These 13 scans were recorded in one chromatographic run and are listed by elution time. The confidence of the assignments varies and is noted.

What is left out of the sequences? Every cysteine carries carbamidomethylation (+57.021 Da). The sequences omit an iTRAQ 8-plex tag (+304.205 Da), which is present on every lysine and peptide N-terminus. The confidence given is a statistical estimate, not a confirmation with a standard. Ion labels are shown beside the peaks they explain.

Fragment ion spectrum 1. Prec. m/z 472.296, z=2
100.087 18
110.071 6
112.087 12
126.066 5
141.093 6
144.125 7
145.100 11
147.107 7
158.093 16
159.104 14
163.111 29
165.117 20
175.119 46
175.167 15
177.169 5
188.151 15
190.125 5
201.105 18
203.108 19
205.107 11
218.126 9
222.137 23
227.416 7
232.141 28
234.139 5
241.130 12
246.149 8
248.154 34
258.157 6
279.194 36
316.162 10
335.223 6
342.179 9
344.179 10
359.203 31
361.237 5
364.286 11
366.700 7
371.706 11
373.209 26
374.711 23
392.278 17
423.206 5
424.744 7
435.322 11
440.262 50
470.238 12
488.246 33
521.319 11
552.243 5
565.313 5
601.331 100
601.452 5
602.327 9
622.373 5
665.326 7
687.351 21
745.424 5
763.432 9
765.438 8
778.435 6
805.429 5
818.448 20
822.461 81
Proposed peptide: unknown
Observed mass: 942.577 Da

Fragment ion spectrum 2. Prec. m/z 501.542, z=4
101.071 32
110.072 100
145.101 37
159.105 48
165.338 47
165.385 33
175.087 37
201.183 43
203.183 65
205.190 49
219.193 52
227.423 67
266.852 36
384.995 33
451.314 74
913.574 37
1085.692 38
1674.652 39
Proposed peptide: unassigned
Observed mass: 2002.139 Da

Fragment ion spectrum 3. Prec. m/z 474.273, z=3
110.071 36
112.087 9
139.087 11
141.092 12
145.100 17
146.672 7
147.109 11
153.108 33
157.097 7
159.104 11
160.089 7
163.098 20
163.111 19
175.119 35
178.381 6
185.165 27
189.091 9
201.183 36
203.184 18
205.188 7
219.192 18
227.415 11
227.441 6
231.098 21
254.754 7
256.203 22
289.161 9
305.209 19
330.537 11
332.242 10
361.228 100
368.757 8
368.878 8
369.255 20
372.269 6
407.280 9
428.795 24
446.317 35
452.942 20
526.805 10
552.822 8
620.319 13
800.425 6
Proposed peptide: no confident match
Observed mass: 1419.797 Da

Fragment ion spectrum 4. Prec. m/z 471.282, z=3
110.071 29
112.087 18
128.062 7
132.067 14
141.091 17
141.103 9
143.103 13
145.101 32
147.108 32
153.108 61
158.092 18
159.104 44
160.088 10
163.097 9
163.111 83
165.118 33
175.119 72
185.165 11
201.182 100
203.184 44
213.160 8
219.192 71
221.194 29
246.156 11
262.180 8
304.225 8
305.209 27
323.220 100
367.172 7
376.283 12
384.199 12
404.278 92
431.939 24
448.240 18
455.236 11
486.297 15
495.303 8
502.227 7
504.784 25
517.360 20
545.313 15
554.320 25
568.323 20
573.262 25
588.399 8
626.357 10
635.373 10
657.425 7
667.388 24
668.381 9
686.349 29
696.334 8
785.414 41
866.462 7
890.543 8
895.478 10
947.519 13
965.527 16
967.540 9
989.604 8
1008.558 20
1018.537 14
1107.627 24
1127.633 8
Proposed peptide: none found
Observed mass: 1410.824 Da

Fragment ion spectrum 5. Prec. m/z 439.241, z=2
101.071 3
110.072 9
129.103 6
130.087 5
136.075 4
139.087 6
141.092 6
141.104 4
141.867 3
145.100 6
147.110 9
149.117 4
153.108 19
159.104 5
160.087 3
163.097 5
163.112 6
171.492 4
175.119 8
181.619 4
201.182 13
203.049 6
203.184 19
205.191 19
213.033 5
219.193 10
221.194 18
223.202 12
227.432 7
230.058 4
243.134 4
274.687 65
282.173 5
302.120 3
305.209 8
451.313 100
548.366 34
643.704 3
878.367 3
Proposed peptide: unidentified
Observed mass: 876.467 Da

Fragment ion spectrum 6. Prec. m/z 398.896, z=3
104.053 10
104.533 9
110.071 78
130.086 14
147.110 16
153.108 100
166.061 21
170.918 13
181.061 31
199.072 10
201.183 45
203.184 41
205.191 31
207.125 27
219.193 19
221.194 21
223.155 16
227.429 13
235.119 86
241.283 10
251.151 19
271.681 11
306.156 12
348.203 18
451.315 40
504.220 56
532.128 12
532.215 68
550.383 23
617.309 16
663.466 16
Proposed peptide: not identified
Observed mass: 1193.666 Da

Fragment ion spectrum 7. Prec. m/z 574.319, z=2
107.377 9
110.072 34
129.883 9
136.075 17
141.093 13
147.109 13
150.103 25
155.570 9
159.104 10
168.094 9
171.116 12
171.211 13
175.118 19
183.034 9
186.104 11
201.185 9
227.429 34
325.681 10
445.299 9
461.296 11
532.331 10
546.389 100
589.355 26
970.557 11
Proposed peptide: none found
Observed mass: 1146.623 Da

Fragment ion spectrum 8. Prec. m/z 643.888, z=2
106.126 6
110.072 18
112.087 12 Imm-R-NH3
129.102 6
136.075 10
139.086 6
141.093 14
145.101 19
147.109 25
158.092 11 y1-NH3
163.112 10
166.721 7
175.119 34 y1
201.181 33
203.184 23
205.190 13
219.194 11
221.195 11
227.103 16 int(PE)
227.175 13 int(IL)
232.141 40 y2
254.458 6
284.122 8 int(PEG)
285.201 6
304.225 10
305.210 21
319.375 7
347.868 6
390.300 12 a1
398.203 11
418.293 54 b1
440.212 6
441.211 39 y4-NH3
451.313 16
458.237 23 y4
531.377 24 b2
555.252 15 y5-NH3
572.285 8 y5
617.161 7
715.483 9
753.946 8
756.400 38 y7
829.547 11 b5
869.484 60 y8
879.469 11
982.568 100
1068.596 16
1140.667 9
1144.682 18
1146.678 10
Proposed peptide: LILANPEGR
Probability correct: 80%
Alternatives: anything else, 20%
Observed mass: 1285.761 Da

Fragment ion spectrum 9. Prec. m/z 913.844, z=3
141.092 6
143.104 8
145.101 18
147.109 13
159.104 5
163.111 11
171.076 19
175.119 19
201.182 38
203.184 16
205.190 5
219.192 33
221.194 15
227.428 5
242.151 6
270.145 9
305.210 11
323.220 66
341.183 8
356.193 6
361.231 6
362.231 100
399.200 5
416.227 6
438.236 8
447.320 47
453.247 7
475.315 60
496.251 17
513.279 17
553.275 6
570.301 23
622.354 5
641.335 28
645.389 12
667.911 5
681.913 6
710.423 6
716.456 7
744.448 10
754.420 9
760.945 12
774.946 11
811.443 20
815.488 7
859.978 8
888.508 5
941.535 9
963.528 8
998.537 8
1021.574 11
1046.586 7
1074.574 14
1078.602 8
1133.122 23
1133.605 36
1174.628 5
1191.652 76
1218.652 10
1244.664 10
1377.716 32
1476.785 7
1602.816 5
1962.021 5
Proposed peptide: no peptide assigned
Observed mass: 2738.510 Da

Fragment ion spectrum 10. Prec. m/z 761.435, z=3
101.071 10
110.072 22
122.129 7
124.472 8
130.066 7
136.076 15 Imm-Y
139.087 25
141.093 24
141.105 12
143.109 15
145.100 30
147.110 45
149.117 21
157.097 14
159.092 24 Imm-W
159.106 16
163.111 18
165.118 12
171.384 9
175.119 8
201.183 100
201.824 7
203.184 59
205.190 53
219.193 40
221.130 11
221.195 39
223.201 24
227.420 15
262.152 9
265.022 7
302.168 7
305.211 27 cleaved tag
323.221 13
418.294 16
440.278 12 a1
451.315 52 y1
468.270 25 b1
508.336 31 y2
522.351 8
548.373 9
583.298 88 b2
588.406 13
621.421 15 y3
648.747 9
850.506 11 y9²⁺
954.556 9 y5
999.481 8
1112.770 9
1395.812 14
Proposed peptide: YDPSKEWFLGK
Probability correct: 85%
Alternatives: anything else, 15%
Molecular formula: C87[13C]21H164N23[15N]3O27; Observed mass: 2281.283 Da

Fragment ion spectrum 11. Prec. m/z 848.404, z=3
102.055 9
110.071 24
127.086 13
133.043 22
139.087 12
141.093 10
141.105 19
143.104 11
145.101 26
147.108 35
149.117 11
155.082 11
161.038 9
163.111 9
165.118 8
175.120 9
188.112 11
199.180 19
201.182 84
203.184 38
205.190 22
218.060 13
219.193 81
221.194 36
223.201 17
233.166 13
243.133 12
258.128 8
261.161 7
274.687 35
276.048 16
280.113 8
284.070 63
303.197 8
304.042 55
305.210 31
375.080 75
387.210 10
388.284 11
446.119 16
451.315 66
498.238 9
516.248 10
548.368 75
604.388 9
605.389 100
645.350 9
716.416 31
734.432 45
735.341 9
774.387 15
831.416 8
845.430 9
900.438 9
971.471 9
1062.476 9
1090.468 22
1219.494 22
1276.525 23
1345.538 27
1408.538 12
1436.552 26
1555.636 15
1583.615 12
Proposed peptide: no peptide assigned
Observed mass: 2542.190 Da

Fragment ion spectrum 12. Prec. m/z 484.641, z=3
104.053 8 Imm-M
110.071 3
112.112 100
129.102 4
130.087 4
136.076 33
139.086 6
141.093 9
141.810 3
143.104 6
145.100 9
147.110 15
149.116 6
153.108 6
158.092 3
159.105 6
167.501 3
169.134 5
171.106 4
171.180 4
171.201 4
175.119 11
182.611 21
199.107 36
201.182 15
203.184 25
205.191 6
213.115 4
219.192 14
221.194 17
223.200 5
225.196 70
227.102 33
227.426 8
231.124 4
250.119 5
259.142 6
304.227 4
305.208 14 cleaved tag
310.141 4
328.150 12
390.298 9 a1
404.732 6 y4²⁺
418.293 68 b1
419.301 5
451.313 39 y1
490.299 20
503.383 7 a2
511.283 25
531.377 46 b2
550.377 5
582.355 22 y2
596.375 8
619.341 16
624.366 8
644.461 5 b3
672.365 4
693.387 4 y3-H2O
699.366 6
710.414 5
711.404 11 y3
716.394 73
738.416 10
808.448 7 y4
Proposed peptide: LLIPEMK
Probability correct: 90%
Molecular formula: C53[13C]14H118N14[15N]2O16S; Observed mass: 1450.901 Da

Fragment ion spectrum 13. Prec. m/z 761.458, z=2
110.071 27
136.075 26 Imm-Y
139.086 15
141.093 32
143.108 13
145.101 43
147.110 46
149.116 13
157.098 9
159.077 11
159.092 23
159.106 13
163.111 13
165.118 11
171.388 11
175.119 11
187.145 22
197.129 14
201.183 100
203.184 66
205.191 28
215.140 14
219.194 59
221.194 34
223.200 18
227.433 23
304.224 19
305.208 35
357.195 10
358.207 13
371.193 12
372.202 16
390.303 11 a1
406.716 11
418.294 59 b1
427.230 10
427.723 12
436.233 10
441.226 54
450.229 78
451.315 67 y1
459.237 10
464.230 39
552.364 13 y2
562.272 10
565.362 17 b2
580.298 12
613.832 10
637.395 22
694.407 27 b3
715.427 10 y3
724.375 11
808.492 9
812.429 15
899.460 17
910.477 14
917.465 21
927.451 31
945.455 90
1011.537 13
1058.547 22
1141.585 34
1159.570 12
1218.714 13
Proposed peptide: LFELYTK
Probability correct: 50%
Alternatives: anything else, 50%
Observed mass: 1520.901 Da

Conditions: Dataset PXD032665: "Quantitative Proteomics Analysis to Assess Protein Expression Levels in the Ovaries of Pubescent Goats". In terms of species, the sample is from Capra hircus. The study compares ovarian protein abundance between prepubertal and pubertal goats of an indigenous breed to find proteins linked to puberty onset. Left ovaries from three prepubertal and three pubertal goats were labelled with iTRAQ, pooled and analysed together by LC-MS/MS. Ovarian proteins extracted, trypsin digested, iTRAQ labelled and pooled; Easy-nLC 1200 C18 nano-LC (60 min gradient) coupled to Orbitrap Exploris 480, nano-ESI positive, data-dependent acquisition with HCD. Sample details: strain: Anhui white goat; material: ovary; itraq mix: prepubertal and pubertal ovaries. Peptides were generated by digestion with trypsin.